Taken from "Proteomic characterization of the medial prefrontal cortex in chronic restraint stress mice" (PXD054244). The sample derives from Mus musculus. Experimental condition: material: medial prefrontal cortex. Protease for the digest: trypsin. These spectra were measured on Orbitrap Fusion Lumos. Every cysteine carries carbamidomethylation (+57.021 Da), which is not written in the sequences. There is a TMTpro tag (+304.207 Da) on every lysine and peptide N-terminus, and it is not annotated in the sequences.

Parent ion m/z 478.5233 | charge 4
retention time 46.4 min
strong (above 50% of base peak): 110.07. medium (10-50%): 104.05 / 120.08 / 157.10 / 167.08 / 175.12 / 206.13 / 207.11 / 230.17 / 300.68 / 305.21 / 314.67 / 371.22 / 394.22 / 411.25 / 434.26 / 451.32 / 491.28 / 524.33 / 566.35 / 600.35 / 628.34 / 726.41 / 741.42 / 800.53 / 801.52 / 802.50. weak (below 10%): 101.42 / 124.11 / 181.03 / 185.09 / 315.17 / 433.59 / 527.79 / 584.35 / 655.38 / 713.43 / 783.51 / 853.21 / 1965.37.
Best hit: EGHLPSFLAMIHVR, almost certain
Modified residues: only the fixed ones
Elemental formula: C81[13C]7H140N22[15N]2O21S
Calculated mass: 1910.0521 Da
Error: +6.3 ppm
Matched intensity: 65%
Bonds covered: 9 of 13
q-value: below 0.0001
Protein match: Asc-type amino acid transporter 1 (Slc7a10, P63115)
Peak identities:
104.05  immonium M
110.07  immonium H
120.08  immonium F
157.10  int PS-CO
167.08  int PS-H2O
175.12  y1
185.09  int PS
206.13  y3^2
314.67  b3^2
371.22  b4^2
394.22  y3-NH3
411.25  y3
434.26  b1
491.28  b2
524.33  y4
527.79  b7-H2O^2
600.35  a3
628.34  b3
655.38  y5
713.43  a4
726.41  y6
741.42  b4